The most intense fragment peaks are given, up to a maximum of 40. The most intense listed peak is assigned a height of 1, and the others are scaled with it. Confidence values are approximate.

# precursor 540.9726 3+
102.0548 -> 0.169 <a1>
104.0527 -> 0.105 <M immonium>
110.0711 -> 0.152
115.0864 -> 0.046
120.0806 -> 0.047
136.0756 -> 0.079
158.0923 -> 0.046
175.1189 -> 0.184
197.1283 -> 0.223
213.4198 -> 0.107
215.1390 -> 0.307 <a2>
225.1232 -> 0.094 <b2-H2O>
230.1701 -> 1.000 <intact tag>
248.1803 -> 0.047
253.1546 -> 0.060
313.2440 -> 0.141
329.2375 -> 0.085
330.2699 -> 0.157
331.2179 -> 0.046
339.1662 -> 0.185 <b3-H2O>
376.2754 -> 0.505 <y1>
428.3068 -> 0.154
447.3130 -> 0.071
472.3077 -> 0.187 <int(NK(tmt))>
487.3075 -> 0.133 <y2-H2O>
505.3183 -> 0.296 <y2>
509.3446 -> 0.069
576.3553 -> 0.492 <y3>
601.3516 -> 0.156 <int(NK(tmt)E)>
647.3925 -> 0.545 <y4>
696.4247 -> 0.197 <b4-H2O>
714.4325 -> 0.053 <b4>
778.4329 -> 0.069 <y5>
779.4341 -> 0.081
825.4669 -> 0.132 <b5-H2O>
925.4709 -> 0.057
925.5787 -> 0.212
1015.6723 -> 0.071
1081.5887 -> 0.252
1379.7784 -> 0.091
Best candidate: ELNK(tmt)EMAAEK(tmt) - almost certain
Mods: a TMT 6/10/11-plex tag on K4 and a TMT 6/10/11-plex tag on K10
Chemical formula: C64[13C]8H123N15[15N]2O22S
Share of listed intensity explained: 65%
Bonds covered: 6 of 9
Species: Homo sapiens
Measured neutral mass: 1619.896 Da

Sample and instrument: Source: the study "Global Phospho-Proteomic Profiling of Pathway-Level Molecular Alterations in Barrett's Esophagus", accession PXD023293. The sample comes from Homo sapiens. Experimental condition: material: esophageal biopsy; multiplexed: Barrett's esophagus, paired adjacent normal and non-Barrett's control biopsies. Protease used: trypsin. Instrument = Q Exactive HF-X. Fragments with a clear isotope pattern were recalculated as singly charged ions.